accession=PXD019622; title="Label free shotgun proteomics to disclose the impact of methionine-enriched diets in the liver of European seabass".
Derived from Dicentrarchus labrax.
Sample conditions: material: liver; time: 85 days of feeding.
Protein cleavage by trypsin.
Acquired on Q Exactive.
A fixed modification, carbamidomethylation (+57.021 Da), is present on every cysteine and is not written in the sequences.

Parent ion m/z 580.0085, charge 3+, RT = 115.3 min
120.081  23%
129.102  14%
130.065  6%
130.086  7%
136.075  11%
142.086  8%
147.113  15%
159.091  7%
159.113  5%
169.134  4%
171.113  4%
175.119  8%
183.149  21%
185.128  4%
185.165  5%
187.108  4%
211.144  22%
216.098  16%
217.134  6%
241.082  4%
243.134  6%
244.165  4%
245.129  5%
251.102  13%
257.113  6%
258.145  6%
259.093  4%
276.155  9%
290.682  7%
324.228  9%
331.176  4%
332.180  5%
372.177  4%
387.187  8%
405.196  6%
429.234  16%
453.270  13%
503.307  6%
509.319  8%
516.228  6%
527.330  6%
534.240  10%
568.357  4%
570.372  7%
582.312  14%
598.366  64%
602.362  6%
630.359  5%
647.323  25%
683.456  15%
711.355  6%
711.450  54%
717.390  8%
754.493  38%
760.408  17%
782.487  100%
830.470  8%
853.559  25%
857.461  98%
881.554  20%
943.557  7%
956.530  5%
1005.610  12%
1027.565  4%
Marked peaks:
147.113 y1
276.155 y2
405.196 y3
534.240 y4
647.323 y5
760.408 y6
857.461 y7
429.234 y7 2+
956.530 y8
1027.565 y9
527.330 b5
598.366 b6
711.450 b7
782.487 b8
881.554 b9
129.102 y1-H2O
130.086 y1-NH3
258.145 y2-H2O
387.187 y3-H2O
516.228 y4-H2O
509.319 b5-H2O
290.682 b6-H2O 2+
570.372 a6
683.456 a7
754.493 a8
853.559 a9
171.113 internal-GI
183.149 internal-PL-CO
185.128 internal-AL
211.144 internal-PL
241.082 internal-EE-H2O
243.134 internal-LE
259.093 internal-EE
324.228 internal-PLL
372.177 internal-LEE
453.270 internal-PLLE
582.312 internal-PLLEE
711.355 internal-PLLEEE
Proposed sequence: RGIISALAVPLLEEEK
Estimated probability: 99%
Chemical formula: C78H136N20O24
Calculated mass: 1737.0036 Da
Precursor error: +0.0 ppm
Intensity explained: 78%
Organism: Dicentrarchus labrax